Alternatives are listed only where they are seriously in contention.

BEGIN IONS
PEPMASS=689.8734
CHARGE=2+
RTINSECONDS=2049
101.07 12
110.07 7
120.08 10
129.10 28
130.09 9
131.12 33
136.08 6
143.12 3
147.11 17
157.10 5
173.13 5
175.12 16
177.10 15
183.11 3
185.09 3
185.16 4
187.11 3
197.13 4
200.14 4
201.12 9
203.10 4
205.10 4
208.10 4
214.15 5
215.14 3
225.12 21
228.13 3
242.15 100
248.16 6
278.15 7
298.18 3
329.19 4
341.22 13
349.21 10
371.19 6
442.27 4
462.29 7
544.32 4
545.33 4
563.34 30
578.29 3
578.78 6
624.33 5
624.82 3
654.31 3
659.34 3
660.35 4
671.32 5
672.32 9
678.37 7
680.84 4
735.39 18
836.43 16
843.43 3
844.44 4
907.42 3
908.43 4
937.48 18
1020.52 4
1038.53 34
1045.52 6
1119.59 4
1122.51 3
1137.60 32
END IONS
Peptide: LQVTTTGDTLTTK [99%]
PTMs: none; Molecular formula: C58H103N15O23; Matched intensity: 70%; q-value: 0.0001; Order taken from the database: L1-Q2
Peak identities: 101.07 -> imm. Q, 129.10 -> y1-H2O, 130.09 -> y1-NH3, 147.11 -> y1, 173.13 -> int VT-CO, 183.11 -> int VT-H2O, 185.09 -> int TT-H2O, 197.13 -> int TL-H2O, 200.14 -> int QV-CO, 201.12 -> int VT, 203.10 -> int TT, 214.15 -> a2, 215.14 -> int TL, 225.12 -> b2-NH3, 228.13 -> int QV, 242.15 -> b2, 248.16 -> y2, 341.22 -> b3, 349.21 -> y3, 442.27 -> b4, 462.29 -> y4, 545.33 -> y5-H2O, 563.34 -> y5, 624.33 -> y12-H2O^2, 624.82 -> y12-NH3^2, 660.35 -> y6-H2O, 678.37 -> y6, 735.39 -> y7, 836.43 -> y8, 937.48 -> y9, 1020.52 -> y10-H2O, 1038.53 -> y10, 1119.59 -> y11-H2O, 1137.60 -> y11

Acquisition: Sampled organism(s): Moorella thermoacetica ATCC 39073. Sample conditions: strain: ATCC 39073; material: spores; treatment: sporulation at 55 °C; medium: meat liver agar; extract: total spore protein extract. Peptides were generated by digestion with trypsin. Which instrument and fragmentation? Exactive Plus and HCD.